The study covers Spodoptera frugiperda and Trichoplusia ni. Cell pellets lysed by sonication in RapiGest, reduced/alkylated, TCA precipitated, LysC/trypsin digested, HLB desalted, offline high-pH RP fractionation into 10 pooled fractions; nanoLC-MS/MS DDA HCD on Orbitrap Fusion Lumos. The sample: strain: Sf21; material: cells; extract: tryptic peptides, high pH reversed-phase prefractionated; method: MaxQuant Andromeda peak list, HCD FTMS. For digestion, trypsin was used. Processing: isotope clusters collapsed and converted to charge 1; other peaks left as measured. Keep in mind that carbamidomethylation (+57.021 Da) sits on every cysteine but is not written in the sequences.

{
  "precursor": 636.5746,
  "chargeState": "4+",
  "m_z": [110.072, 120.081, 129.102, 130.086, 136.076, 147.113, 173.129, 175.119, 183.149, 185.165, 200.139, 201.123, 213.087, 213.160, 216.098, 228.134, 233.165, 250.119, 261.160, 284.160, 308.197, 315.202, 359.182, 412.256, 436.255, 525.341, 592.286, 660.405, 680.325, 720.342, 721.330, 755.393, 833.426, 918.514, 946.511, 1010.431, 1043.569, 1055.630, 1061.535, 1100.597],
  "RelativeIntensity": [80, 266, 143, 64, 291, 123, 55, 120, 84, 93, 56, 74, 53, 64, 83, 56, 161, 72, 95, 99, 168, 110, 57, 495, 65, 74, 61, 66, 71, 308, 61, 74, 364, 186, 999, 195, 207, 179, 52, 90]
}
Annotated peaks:
Imm-H: 110.072
y1-H2O+: 129.102
y1-NH3+: 130.086
Imm-Y: 136.076
y1+: 147.113
y2-H2O+: 200.139
y2-NH3+: 201.123
int. LPP: 308.197
y3+: 315.202
y4+: 412.256
int. PPLQ: 436.255
y5+: 525.341
int. PPLQED: 680.325
b6+: 720.342
y7+: 755.393
b7+: 833.426
a8+: 918.514
b8+: 946.511
b9+: 1043.569
First choice: REEAPHLLPPLQEDYDDLPPAK - strong, 90%
Formula: C114H175N29O37; Calculated mass: 2542.2704 Da; Precursor error: -0.4 ppm; Cleavages seen: 9 of 21; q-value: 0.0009; Stretches of unproven order: R1-H6, P10-Y15, P20-A21